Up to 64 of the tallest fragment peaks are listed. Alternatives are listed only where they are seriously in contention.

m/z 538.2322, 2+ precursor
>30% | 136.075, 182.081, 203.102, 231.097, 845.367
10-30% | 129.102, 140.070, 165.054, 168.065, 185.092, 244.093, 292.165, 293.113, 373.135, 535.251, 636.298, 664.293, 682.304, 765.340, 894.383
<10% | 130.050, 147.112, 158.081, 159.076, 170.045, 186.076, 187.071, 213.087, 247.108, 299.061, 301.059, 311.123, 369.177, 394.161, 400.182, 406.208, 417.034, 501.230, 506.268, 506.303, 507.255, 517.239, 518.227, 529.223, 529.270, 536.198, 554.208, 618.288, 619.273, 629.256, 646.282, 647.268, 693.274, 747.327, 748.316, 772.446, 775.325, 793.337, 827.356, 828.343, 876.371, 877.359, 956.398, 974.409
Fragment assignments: 182.081: y1, 311.123: y2, 554.208: y4, 682.304: y5, 845.367: y6, 974.409: y7, 231.097: b2, 394.161: b3, 636.298: b5, 765.340: b6, 894.383: b7, 293.113: y2-H2O, 536.198: y4-H2O, 664.293: y5-H2O, 827.356: y6-H2O, 828.343: y6-NH3, 956.398: y7-H2O, 213.087: b2-H2O, 618.288: b5-H2O, 619.273: b5-NH3, 747.327: b6-H2O, 748.316: b6-NH3, 876.371: b7-H2O, 877.359: b7-NH3, 203.102: a2, 529.223: prec-H2O^2, 244.093: internal NE, 292.165: internal YK, 373.135: internal NEE, 406.208: internal YKN, 501.230: internal KNEE, 535.251: internal EYKN, 136.075: imm(Y)
Shortlist:
- TEYKNEEY (99%)
Elemental formula: C47H66N10O19; Mass error: -0.7 ppm; Explained intensity: 74%; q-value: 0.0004; From protein: YTH domain-containing protein 1 (YTHDC1, Q96MU7); Protein positions: 93-100; Observed mass: 1074.450 Da; Residues whose order the peaks leave open: none

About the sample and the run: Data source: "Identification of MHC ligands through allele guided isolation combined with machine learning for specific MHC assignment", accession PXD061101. Sample from Homo sapiens. Sample details: strain: LP-1; material: cell line MHC class I immunopeptides; extract: 50% acetonitrile C18 elution. The peptides under study were measured in the absence of a protease digestion step. Recorded with HCD fragmentation (instrument: Q Exactive).